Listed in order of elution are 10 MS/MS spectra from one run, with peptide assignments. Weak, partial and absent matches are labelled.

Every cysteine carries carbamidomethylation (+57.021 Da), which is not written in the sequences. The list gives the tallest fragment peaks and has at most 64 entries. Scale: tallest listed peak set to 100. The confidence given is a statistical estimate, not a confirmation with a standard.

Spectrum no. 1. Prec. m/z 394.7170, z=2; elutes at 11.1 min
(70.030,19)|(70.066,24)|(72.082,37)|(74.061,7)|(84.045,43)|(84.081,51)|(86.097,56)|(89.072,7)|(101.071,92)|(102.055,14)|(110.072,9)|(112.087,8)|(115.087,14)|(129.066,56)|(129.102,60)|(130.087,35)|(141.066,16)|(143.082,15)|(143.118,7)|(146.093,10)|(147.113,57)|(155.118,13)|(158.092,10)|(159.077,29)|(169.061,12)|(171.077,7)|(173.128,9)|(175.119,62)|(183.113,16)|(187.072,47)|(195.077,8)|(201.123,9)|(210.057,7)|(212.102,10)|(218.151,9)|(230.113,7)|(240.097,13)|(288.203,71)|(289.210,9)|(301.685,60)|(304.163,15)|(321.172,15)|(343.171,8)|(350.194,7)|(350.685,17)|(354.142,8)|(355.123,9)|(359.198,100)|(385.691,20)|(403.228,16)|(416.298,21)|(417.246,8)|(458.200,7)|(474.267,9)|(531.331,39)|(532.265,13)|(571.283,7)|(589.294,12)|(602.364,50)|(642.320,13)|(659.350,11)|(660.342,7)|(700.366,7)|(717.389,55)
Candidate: AEGDRLK
Confidence: unlikely, 25%
Next best: AGEDRLK - unlikely, 25%; ADKVNGGK - unlikely, 10%; something else - possible, 40%
Assigned peaks (top candidate):
(70.030,19) [unknown]|(70.066,24) [unknown]|(72.082,37) [unknown]|(74.061,7) [unknown]|(84.045,43) [imm E-H2O]|(84.081,51) [imm K-NH3]|(86.097,56) [imm L/I]|(89.072,7) [unknown]|(101.071,92) [unknown]|(102.055,14) [imm E]|(110.072,9) [unknown]|(112.087,8) [imm R-NH3]|(115.087,14) [unknown]|(129.066,56) [unknown]|(129.102,60) [y1-H2O]|(130.087,35) [y1-NH3]|(141.066,16) [unknown]|(143.082,15) [unknown]|(143.118,7) [unknown]|(146.093,10) [unknown]|(147.113,57) [y1]|(155.118,13) [unknown]|(158.092,10) [unknown]|(159.077,29) [unknown]|(169.061,12) [unknown]|(171.077,7) [unknown]|(173.128,9) [unknown]|(175.119,62) [unknown]|(183.113,16) [unknown]|(187.072,47) [unknown]|(195.077,8) [unknown]|(201.123,9) [unknown]|(210.057,7) [unknown]|(212.102,10) [unknown]|(218.151,9) [unknown]|(230.113,7) [a3]|(240.097,13) [b3-H2O]|(288.203,71) [unknown]|(289.210,9) [unknown]|(301.685,60) [unknown]|(304.163,15) [unknown]|(321.172,15) [unknown]|(343.171,8) [unknown]|(350.194,7) [y6-H2O²⁺]|(350.685,17) [y6-NH3²⁺]|(354.142,8) [unknown]|(355.123,9) [b4-H2O]|(359.198,100) [y6²⁺]|(385.691,20) [unknown]|(403.228,16) [unknown]|(416.298,21) [y3]|(417.246,8) [unknown]|(458.200,7) [internal EGDR]|(474.267,9) [unknown]|(531.331,39) [y4]|(532.265,13) [unknown]|(571.283,7) [unknown]|(589.294,12) [unknown]|(602.364,50) [unknown]|(642.320,13) [b6]|(659.350,11) [unknown]|(660.342,7) [unknown]|(700.366,7) [y6-NH3]|(717.389,55) [y6]

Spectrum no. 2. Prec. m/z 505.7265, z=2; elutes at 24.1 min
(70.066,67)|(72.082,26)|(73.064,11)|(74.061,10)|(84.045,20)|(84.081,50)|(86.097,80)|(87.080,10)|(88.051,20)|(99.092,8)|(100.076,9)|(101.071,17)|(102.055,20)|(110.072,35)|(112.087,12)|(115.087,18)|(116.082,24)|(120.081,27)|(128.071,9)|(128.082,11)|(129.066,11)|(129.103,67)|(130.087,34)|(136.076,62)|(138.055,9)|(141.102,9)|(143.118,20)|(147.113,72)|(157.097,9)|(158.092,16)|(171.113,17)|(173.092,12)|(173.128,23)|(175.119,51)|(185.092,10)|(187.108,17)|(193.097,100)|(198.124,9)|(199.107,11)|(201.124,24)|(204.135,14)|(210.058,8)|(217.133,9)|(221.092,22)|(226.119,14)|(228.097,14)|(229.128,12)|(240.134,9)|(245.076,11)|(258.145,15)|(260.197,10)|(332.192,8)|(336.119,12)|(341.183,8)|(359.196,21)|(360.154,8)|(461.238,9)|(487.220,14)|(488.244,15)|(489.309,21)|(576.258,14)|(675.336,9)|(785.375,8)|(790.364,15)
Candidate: GYDVDEQGK
Confidence: confident, 98%
Next best: n/a
Chemical formula: C42H63N11O18 | Calculated mass: 1009.4353 Da | Backbone bonds with an ion: 7 of 8 | Organism: Caenorhabditis elegans
Assigned peaks:
(70.066,67) [unknown]|(72.082,26) [imm V]|(73.064,11) [unknown]|(74.061,10) [unknown]|(84.045,20) [imm E-H2O]|(84.081,50) [imm K-NH3]|(86.097,80) [unknown]|(87.080,10) [unknown]|(88.051,20) [unknown]|(99.092,8) [unknown]|(100.076,9) [unknown]|(101.071,17) [imm Q]|(102.055,20) [imm E]|(110.072,35) [unknown]|(112.087,12) [unknown]|(115.087,18) [unknown]|(116.082,24) [unknown]|(120.081,27) [unknown]|(128.071,9) [unknown]|(128.082,11) [unknown]|(129.066,11) [unknown]|(129.103,67) [y1-H2O]|(130.087,34) [y1-NH3]|(136.076,62) [imm Y]|(138.055,9) [unknown]|(141.102,9) [unknown]|(143.118,20) [unknown]|(147.113,72) [y1]|(157.097,9) [unknown]|(158.092,16) [unknown]|(171.113,17) [unknown]|(173.092,12) [unknown]|(173.128,23) [unknown]|(175.119,51) [unknown]|(185.092,10) [unknown]|(187.108,17) [y2-NH3]|(193.097,100) [a2]|(198.124,9) [unknown]|(199.107,11) [unknown]|(201.124,24) [unknown]|(204.135,14) [y2]|(210.058,8) [unknown]|(217.133,9) [unknown]|(221.092,22) [b2]|(226.119,14) [unknown]|(228.097,14) [unknown]|(229.128,12) [unknown]|(240.134,9) [unknown]|(245.076,11) [unknown]|(258.145,15) [unknown]|(260.197,10) [unknown]|(332.192,8) [y3]|(336.119,12) [b3]|(341.183,8) [unknown]|(359.196,21) [unknown]|(360.154,8) [unknown]|(461.238,9) [y4]|(487.220,14) [unknown]|(488.244,15) [unknown]|(489.309,21) [unknown]|(576.258,14) [y5]|(675.336,9) [y6]|(785.375,8) [unknown]|(790.364,15) [y7]

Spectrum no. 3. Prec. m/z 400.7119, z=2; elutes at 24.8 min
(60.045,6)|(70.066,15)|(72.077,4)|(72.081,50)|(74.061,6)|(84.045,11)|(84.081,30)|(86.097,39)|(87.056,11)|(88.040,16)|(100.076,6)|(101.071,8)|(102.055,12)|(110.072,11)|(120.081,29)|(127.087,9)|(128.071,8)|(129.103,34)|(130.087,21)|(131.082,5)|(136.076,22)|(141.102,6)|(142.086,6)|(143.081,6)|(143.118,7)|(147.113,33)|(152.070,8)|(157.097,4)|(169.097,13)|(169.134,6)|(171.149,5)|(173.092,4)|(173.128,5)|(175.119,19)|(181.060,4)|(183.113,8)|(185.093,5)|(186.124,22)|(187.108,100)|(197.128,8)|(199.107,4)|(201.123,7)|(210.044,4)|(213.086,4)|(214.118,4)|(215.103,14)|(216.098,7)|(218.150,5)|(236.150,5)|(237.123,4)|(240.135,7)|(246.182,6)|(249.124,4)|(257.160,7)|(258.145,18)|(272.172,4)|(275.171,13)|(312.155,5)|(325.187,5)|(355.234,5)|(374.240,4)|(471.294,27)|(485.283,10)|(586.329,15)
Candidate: DVDPVQK
Confidence: likely, 80%
Next best: something else - unlikely, 20%
Assigned peaks:
(60.045,6) [unknown]|(70.066,15) [imm P]|(72.077,4) [unknown]|(72.081,50) [imm V]|(74.061,6) [unknown]|(84.045,11) [imm Q-NH3]|(84.081,30) [imm K-NH3]|(86.097,39) [unknown]|(87.056,11) [unknown]|(88.040,16) [a1]|(100.076,6) [unknown]|(101.071,8) [imm Q]|(102.055,12) [unknown]|(110.072,11) [unknown]|(120.081,29) [unknown]|(127.087,9) [unknown]|(128.071,8) [unknown]|(129.103,34) [y1-H2O]|(130.087,21) [y1-NH3]|(131.082,5) [unknown]|(136.076,22) [unknown]|(141.102,6) [unknown]|(142.086,6) [unknown]|(143.081,6) [unknown]|(143.118,7) [unknown]|(147.113,33) [y1]|(152.070,8) [unknown]|(157.097,4) [unknown]|(169.097,13) [unknown]|(169.134,6) [internal PV-CO]|(171.149,5) [unknown]|(173.092,4) [unknown]|(173.128,5) [unknown]|(175.119,19) [unknown]|(181.060,4) [unknown]|(183.113,8) [unknown]|(185.093,5) [internal DP-CO]|(186.124,22) [unknown]|(187.108,100) [a2]|(197.128,8) [internal PV]|(199.107,4) [unknown]|(201.123,7) [unknown]|(210.044,4) [unknown]|(213.086,4) [internal DP]|(214.118,4) [unknown]|(215.103,14) [b2]|(216.098,7) [unknown]|(218.150,5) [unknown]|(236.150,5) [y4²⁺]|(237.123,4) [unknown]|(240.135,7) [unknown]|(246.182,6) [unknown]|(249.124,4) [unknown]|(257.160,7) [y2-H2O]|(258.145,18) [y2-NH3]|(272.172,4) [unknown]|(275.171,13) [y2]|(312.155,5) [internal VDP]|(325.187,5) [internal PVQ]|(355.234,5) [unknown]|(374.240,4) [y3]|(471.294,27) [y4]|(485.283,10) [unknown]|(586.329,15) [unknown]

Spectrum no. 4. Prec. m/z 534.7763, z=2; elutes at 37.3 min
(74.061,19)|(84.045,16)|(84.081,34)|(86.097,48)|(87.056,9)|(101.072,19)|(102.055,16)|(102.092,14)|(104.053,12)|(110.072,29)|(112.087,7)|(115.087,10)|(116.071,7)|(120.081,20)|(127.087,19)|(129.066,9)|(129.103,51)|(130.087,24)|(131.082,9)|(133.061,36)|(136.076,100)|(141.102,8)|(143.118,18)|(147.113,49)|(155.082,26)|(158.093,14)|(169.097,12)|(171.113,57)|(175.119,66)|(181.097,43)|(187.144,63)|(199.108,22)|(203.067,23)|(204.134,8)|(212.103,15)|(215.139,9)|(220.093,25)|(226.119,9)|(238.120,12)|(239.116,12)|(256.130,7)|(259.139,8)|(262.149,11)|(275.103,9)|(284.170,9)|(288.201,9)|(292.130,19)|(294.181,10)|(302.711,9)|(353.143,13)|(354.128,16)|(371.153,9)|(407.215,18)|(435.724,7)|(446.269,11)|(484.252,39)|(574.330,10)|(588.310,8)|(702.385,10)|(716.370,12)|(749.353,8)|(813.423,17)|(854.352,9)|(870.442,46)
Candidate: TPGSGAGEKHK
Confidence: likely, 75%
Next best: something else - unlikely, 25%
Assigned peaks:
(74.061,19) [a1]|(84.045,16) [imm E-H2O]|(84.081,34) [imm K-NH3]|(86.097,48) [unknown]|(87.056,9) [unknown]|(101.072,19) [unknown]|(102.055,16) [imm E]|(102.092,14) [unknown]|(104.053,12) [unknown]|(110.072,29) [imm H]|(112.087,7) [unknown]|(115.087,10) [unknown]|(116.071,7) [unknown]|(120.081,20) [unknown]|(127.087,19) [unknown]|(129.066,9) [unknown]|(129.103,51) [y1-H2O]|(130.087,24) [y1-NH3]|(131.082,9) [unknown]|(133.061,36) [unknown]|(136.076,100) [unknown]|(141.102,8) [unknown]|(143.118,18) [unknown]|(147.113,49) [y1]|(155.082,26) [unknown]|(158.093,14) [unknown]|(169.097,12) [unknown]|(171.113,57) [a2]|(175.119,66) [unknown]|(181.097,43) [b2-H2O]|(187.144,63) [unknown]|(199.108,22) [b2]|(203.067,23) [unknown]|(204.134,8) [unknown]|(212.103,15) [unknown]|(215.139,9) [unknown]|(220.093,25) [unknown]|(226.119,9) [unknown]|(238.120,12) [b3-H2O]|(239.116,12) [unknown]|(256.130,7) [b3]|(259.139,8) [unknown]|(262.149,11) [unknown]|(275.103,9) [unknown]|(284.170,9) [y2]|(288.201,9) [unknown]|(292.130,19) [unknown]|(294.181,10) [unknown]|(302.711,9) [unknown]|(353.143,13) [unknown]|(354.128,16) [unknown]|(371.153,9) [unknown]|(407.215,18) [y8²⁺]|(435.724,7) [y9²⁺]|(446.269,11) [unknown]|(484.252,39) [y10²⁺]|(574.330,10) [unknown]|(588.310,8) [unknown]|(702.385,10) [unknown]|(716.370,12) [unknown]|(749.353,8) [unknown]|(813.423,17) [y8]|(854.352,9) [unknown]|(870.442,46) [y9]

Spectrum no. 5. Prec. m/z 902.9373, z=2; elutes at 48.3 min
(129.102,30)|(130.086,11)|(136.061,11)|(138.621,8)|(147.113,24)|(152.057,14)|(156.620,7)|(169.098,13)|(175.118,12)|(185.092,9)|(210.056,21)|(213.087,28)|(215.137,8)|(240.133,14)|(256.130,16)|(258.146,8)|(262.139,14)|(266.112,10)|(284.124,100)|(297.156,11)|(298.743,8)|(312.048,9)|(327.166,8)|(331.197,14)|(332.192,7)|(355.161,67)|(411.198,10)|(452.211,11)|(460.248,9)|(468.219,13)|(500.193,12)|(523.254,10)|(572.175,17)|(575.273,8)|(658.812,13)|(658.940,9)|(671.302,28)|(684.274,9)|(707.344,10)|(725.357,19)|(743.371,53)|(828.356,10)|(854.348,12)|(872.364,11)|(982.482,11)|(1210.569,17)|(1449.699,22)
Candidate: unassigned

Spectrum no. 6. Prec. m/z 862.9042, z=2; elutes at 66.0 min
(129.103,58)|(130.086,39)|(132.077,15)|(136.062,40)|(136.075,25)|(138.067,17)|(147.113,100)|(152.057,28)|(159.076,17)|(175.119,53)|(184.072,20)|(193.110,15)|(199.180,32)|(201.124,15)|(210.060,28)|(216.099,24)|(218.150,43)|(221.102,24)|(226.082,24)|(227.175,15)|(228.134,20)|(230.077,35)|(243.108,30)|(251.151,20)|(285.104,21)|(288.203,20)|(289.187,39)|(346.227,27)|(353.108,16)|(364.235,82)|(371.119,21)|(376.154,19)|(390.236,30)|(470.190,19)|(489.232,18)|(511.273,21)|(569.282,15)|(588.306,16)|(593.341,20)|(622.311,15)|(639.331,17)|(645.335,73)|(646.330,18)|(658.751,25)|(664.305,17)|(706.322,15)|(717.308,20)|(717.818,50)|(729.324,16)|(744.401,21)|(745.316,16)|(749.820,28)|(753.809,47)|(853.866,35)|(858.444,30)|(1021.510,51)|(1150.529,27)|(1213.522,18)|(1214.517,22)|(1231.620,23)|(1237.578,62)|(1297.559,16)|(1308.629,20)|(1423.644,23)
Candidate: unidentified

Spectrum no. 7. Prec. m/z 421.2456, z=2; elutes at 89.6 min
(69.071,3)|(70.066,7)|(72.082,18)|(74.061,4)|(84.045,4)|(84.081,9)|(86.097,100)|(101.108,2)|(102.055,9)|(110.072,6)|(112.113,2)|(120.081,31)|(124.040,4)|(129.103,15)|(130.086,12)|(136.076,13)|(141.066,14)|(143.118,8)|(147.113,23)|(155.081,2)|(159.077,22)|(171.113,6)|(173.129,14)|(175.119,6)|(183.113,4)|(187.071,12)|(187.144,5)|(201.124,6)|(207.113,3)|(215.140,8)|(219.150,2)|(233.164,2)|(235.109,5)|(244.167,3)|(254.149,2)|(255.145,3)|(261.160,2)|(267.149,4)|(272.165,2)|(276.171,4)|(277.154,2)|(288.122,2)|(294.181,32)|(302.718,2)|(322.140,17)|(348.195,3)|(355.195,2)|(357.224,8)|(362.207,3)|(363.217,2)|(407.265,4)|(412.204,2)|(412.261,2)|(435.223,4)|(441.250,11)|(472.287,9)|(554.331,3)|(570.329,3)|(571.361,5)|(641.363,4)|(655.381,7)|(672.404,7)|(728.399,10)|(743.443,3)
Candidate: ISAYLFK
Confidence: probable, 95%
Next best: n/a
Chemical formula: C42H64N8O10 | Calculated mass: 840.4745 Da | Backbone bonds with an ion: 6 of 6
Assigned peaks:
(69.071,3) [unknown]|(70.066,7) [unknown]|(72.082,18) [unknown]|(74.061,4) [unknown]|(84.045,4) [unknown]|(84.081,9) [imm K-NH3]|(86.097,100) [imm L/I]|(101.108,2) [imm K]|(102.055,9) [unknown]|(110.072,6) [unknown]|(112.113,2) [unknown]|(120.081,31) [imm F]|(124.040,4) [unknown]|(129.103,15) [y1-H2O]|(130.086,12) [y1-NH3]|(136.076,13) [imm Y]|(141.066,14) [internal SA-H2O]|(143.118,8) [unknown]|(147.113,23) [y1]|(155.081,2) [unknown]|(159.077,22) [internal SA]|(171.113,6) [unknown]|(173.129,14) [a2]|(175.119,6) [unknown]|(183.113,4) [b2-H2O]|(187.071,12) [unknown]|(187.144,5) [unknown]|(201.124,6) [b2]|(207.113,3) [internal AY-CO]|(215.140,8) [unknown]|(219.150,2) [unknown]|(233.164,2) [internal LF-CO]|(235.109,5) [internal AY]|(244.167,3) [a3]|(254.149,2) [b3-H2O]|(255.145,3) [unknown]|(261.160,2) [internal LF]|(267.149,4) [unknown]|(272.165,2) [unknown]|(276.171,4) [y2-H2O]|(277.154,2) [y2-NH3]|(288.122,2) [unknown]|(294.181,32) [y2]|(302.718,2) [unknown]|(322.140,17) [internal SAY]|(348.195,3) [internal AYL]|(355.195,2) [unknown]|(357.224,8) [unknown]|(362.207,3) [unknown]|(363.217,2) [unknown]|(407.265,4) [y3]|(412.204,2) [unknown]|(412.261,2) [unknown]|(435.223,4) [b4]|(441.250,11) [unknown]|(472.287,9) [unknown]|(554.331,3) [unknown]|(570.329,3) [y4]|(571.361,5) [unknown]|(641.363,4) [y5]|(655.381,7) [unknown]|(672.404,7) [unknown]|(728.399,10) [y6]|(743.443,3) [unknown]

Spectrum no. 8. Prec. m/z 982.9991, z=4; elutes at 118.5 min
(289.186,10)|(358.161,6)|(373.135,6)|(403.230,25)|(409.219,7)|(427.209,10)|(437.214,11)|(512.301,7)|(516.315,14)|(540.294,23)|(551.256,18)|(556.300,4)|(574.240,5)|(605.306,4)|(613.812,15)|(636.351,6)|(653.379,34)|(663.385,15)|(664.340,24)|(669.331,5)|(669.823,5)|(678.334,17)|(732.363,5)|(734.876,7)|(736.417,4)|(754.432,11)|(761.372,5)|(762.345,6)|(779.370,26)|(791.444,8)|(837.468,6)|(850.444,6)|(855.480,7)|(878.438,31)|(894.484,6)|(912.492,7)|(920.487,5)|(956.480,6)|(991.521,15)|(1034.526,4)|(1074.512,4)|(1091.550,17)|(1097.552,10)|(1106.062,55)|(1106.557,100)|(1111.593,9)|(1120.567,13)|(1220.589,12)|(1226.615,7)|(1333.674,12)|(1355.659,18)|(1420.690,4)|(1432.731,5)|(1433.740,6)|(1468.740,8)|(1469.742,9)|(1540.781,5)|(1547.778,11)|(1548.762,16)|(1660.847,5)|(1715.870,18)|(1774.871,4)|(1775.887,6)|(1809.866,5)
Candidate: no peptide assigned

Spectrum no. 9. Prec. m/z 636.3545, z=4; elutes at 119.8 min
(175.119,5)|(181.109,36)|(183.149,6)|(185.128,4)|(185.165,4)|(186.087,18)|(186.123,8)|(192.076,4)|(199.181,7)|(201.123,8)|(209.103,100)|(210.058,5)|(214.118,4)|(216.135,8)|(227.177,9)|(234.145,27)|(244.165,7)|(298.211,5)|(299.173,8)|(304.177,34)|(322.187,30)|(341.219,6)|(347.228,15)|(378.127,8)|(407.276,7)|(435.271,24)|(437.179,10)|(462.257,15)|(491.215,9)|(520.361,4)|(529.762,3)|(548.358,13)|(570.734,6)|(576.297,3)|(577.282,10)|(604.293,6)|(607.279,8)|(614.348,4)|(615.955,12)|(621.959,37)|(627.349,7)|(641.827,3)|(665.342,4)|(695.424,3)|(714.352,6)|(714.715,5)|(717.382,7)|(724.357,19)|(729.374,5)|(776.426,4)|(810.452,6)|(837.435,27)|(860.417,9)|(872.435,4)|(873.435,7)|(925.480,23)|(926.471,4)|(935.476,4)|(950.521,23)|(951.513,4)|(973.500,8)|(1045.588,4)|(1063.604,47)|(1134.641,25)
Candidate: unknown
Seems to contain ions of: HALIIFDDLSK, charge 2, m/z 636.36; its peaks: 209.103 [b2] | 234.145 [y2] | 322.187 [b3] | 347.228 [y3] | 435.271 [b4] | 462.257 [y4] | 548.358 [b5] | 577.282 [y5] | 695.424 [b6] | 810.452 [b7] | 837.435 [y7] | 925.480 [b8] | 950.521 [y8] | 1063.604 [y9] | 1134.641 [y10]

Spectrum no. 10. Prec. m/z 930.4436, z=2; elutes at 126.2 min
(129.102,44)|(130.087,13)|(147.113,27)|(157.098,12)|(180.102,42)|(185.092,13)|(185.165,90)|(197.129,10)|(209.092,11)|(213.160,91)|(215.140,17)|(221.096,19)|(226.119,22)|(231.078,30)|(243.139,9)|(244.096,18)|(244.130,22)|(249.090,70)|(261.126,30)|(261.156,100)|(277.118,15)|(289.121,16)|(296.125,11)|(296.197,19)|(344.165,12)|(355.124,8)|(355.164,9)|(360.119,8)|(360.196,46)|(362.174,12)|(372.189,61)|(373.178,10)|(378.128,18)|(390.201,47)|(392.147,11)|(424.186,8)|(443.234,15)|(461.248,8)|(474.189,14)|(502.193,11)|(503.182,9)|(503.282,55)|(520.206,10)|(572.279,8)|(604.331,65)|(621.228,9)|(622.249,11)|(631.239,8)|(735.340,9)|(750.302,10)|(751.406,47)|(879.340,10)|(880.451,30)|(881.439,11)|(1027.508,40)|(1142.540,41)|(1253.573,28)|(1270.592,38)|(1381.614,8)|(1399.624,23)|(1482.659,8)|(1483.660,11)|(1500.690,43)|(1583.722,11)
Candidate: no confident match

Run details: The study's record names Caenorhabditis elegans and Homo sapiens. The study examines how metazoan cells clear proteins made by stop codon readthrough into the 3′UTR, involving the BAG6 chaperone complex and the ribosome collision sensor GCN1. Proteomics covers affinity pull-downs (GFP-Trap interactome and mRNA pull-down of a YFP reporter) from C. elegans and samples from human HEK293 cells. Protease: trypsin. MS2 spectra: HCD, acquired on Q Exactive HF.